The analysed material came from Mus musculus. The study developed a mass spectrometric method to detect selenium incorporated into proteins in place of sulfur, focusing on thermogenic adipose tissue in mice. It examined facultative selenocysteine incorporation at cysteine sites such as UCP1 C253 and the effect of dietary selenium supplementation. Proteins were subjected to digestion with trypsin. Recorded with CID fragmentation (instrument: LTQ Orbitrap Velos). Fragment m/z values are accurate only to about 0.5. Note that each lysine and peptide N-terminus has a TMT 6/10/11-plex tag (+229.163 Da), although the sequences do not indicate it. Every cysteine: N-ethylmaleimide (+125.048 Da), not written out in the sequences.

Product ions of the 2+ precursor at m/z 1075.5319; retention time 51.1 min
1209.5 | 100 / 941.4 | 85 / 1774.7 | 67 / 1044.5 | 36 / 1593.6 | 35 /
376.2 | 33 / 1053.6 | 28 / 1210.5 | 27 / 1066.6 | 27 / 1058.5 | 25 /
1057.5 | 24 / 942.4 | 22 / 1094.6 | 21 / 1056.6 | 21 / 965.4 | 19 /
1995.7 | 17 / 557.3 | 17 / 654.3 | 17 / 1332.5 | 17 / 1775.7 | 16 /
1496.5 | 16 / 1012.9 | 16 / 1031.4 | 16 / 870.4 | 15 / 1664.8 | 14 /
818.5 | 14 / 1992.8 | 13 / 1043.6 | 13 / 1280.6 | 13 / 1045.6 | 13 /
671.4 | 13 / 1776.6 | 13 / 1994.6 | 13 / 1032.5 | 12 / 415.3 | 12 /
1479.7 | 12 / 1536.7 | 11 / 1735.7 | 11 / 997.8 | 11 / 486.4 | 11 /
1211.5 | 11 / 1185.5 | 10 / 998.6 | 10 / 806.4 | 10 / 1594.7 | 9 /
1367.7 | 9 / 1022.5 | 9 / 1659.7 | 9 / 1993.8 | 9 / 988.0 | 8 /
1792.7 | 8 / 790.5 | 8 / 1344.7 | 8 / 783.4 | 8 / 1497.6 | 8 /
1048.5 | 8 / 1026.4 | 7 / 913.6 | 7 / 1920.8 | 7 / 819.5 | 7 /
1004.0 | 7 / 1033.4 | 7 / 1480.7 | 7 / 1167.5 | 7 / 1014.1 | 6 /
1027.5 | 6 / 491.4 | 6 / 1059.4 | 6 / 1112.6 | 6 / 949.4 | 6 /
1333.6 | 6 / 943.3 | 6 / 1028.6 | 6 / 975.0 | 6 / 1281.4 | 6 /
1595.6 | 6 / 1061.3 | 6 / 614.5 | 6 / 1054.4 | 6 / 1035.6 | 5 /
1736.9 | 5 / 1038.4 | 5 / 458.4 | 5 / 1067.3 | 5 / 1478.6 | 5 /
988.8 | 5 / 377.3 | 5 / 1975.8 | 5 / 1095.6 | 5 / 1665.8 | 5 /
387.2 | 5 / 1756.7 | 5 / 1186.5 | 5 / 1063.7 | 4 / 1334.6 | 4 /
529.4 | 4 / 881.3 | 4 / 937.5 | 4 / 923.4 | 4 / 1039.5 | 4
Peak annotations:
  1209.5 b10
  941.4 y6
  1774.7 b15
  1593.6 y12
  376.2 y1
  1210.5 b10 isotope
  1066.6 precursor-H2O²⁺
  942.4 y6 isotope
  1094.6 b9
  1056.6 y7
  965.4 b8
  557.3 b4
  654.3 y3 or b6-NH3
  1332.5 y9
  1775.7 b15 isotope
  1496.5 b13
  870.4 y5
  1664.8 y13
  818.5 b7
  1280.6 b11
  671.4 b6
  415.3 b2
  1479.7 y10
  1536.7 y11
  1735.7 y14
  486.4 b3
  1185.5 y8
  1594.7 y12 isotope
  1367.7 b12
  1659.7 b14
  790.5 a7
  783.4 y4
  1497.6 b13 isotope
  819.5 b7 isotope
  1480.7 y10 isotope
  1167.5 y8-H2O
  491.4 y2
  1333.6 y9 isotope
  1281.4 b11 isotope
  1038.4 y7-H2O
  1478.6 b13-H2O
  377.3 y1 isotope
  1095.6 b9 isotope
  1665.8 y13 isotope
  387.2 a2
  1756.7 b15-H2O
  1186.5 y8 isotope
  529.4 a4
  937.5 a8
Proposed sequence: GQAAGGFFEDASEYDK
Conf.: 99%
Calculated mass: 2149.0370 Da; Precursor error: +5.7 ppm; Explained intensity: 62%; Backbone bonds with an ion: 14 of 15; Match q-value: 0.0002; Measured neutral mass: 2149.049 Da; Order taken from the database: G1-Q2